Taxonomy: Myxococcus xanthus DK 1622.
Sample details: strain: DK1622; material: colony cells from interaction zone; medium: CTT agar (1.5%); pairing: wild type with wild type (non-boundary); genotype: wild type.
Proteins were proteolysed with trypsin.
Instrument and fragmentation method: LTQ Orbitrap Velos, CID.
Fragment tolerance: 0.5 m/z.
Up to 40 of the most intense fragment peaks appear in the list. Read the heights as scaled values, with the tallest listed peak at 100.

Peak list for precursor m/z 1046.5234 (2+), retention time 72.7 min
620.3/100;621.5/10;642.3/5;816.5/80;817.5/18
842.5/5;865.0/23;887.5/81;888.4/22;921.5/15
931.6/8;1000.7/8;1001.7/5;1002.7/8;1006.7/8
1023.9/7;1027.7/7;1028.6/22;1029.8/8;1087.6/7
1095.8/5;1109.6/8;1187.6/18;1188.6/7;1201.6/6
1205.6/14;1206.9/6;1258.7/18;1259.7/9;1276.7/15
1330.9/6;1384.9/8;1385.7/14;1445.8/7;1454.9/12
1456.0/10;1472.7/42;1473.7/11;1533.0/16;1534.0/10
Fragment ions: 620.3 (y5), 816.5 (y7 +PV), 887.5 (y8 +A), 1000.7 (y9 +I), 1087.6 (y10 +S), 1201.6 (y11 +N), 1445.8 (y13 +DE), 865.0 (y16^2 +PVS), 921.5 (y17^2 +L), 1205.6 (b11), 1276.7 (b12 +A), 1472.7 (b14 +PV), 1187.6 (b11-H2O), 1258.7 (b12-H2O), 621.5 (y5 iso1), 817.5 (y7 iso1), 888.4 (y8 iso1), 1001.7 (y9 iso1), 1259.7 (b12-H2O iso1), 1473.7 (b14 iso1)
Candidate peptides:
  YSLPVSDENSIAPVPQYGR (very strong, 99%)
Elemental formula: C93H142N24O31
Bond coverage: 9 of 18
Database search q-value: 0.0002
Protein's organism: Myxococcus xanthus